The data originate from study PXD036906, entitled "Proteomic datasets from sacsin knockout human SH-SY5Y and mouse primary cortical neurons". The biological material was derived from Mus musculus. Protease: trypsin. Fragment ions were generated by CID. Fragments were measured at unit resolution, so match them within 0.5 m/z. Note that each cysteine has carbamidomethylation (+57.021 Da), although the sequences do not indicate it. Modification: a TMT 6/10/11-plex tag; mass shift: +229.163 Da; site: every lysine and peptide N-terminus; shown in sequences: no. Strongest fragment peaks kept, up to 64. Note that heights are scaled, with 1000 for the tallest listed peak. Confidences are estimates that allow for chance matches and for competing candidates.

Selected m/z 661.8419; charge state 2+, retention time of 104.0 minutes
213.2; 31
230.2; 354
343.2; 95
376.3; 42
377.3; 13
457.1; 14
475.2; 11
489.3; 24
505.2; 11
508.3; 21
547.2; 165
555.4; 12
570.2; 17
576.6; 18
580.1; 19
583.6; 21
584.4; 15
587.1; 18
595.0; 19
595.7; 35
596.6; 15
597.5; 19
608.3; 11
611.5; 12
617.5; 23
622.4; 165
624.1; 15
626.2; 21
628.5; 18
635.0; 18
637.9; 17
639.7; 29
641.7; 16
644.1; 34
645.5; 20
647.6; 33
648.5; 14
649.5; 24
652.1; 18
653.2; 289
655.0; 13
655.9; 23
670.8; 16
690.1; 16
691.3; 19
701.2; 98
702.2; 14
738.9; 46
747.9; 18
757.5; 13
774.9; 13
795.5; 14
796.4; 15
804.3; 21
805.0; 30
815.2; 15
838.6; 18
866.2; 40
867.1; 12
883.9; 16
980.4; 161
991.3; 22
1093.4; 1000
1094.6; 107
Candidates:
1. FMNPFNLPN: 99%
Modified residues: only the fixed ones
Chemical formula: C59[13C]4H92N13[15N]O15S
Monoisotopic mass: 1321.6692 Da
Matched intensity: 59%
Bond coverage: 5 of 8
Protein's organism: Mus musculus
Stretches of unproven order: F1-M2, P4-F5, P8-N9
Fragment ions: 213.2: y2-NH3, 230.2: y2, 343.2: y3, 508.3: b2, 622.4: b3, 701.2: y6, 866.2: b5, 867.1: b5 iso1, 980.4: b6, 1093.4: b7, 1094.6: b7 iso1